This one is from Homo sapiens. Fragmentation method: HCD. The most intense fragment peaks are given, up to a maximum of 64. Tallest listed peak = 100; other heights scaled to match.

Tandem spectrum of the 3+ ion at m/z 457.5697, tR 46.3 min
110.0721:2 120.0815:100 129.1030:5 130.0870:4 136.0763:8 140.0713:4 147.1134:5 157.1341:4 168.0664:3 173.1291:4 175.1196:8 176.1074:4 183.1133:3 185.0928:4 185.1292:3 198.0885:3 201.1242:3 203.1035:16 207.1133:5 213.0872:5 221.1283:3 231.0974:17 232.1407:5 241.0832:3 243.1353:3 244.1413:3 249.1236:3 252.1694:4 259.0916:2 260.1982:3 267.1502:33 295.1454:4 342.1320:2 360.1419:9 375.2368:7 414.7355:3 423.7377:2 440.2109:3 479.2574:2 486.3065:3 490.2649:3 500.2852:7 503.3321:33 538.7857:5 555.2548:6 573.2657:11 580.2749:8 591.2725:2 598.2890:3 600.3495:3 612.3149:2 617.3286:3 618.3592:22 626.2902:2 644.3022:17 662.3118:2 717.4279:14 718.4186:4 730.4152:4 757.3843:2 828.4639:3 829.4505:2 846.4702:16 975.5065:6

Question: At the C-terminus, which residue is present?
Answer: L/I, that is, leucine or isoleucine.

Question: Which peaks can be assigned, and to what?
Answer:
- 260.1982: y2 +KI
- 503.3321: y4 +SR
- 252.1694: y4++
- 618.3592: y5 +D
- 717.4279: y6 +V
- 846.4702: y7 +E
- 423.7377: y7++
- 975.5065: y8 +E
- 538.7857: y9++ +T
- 612.3149: y10++ +F
- 295.1454: b2 +FF
- 486.3065: y4-NH3
- 600.3495: y5-H2O
- 828.4639: y7-H2O
- 829.4505: y7-NH3
- 414.7355: y7-H2O++
- 479.2574: y8-H2O++
- 267.1502: a2
- 203.1035: TE-CO internal
- 213.0872: TE-H2O internal
- 221.1283: FT-CO internal
- 231.0974: TE internal
- 241.0832: EE-H2O internal
- 244.1413: SR internal
- 249.1236: FT internal
- 259.0916: EE internal
- 342.1320: TEE-H2O internal
- 360.1419: TEE internal
- 120.0815: imm(F)

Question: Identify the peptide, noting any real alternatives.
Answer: FFTEEVDSRKI 99%

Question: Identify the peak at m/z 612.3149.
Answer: The peak at m/z 612.3149 comes from y10++, that is, the last 10 residues (FTEEVDSRKI), charge 2+.

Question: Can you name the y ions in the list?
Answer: y2, y4, y5, y6, y7, y8, y9 and y10.